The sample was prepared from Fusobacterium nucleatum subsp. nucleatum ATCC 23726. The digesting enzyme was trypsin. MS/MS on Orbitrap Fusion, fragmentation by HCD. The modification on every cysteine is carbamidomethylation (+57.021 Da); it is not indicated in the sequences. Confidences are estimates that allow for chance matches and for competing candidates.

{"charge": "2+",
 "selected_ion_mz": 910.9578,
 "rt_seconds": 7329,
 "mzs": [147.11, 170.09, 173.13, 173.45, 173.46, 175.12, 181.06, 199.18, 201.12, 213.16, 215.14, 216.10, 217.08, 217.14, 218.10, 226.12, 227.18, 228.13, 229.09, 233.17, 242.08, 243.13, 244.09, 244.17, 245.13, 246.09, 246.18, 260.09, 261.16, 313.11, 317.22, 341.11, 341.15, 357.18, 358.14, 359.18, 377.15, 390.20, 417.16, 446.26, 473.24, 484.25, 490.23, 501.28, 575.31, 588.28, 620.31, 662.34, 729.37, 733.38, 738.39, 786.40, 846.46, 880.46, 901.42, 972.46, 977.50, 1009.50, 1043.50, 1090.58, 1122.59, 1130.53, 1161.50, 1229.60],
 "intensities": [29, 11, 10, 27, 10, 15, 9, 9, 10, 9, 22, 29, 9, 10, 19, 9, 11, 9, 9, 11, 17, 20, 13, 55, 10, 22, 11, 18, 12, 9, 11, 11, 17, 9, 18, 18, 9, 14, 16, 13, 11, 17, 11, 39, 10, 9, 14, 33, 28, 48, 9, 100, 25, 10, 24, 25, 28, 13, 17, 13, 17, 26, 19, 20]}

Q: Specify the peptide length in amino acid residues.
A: Peptide length = 15 residues.

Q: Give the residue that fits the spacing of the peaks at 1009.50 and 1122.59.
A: A gap of 113.09 fits leucine or isoleucine (L/I), residue mass 113.08.

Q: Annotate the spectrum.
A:
| m/z | ion |
|---|---|
| 147.11 | y1 |
| 215.14 | a2 |
| 243.13 | b2 |
| 244.17 | y2 |
| 357.18 | b3 |
| 358.14 | ENN internal |
| 377.15 | FND internal |
| 390.20 | IEF internal |
| 473.24 | y4 |
| 490.23 | LFND internal |
| 620.31 | y5 |
| 880.46 | y7 |
| 1009.50 | y8 |
| 1122.59 | y9 |

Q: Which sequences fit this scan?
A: LENNEVIEFLFNDPK
Reliability: 0.99

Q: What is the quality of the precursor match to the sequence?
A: theoretical_mz=910.9569; error=+1.0 ppm.

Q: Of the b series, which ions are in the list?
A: b2 and b3.

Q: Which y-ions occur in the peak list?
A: y1, y2, y4, y5, y7, y8 and y9.